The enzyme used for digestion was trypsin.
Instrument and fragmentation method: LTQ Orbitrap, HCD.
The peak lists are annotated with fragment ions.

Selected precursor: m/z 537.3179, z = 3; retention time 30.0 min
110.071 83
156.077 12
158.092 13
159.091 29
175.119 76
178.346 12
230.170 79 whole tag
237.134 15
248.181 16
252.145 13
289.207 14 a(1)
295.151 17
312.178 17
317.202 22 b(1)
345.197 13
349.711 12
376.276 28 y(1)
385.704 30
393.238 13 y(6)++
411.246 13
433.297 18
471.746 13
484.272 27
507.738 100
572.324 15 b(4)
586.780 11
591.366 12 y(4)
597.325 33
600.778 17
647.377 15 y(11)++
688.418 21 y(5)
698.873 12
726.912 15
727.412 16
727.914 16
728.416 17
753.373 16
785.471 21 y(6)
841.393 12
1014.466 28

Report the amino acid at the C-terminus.
Lysine (K).

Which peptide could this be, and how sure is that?
(+229.16)-SPGTPRPPGASK(+229.16)
ID confidence: firm
Alternatives: none

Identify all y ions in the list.
y1, y4, y5, y6 and y11.

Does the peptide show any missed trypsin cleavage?
Missed cleavages: none.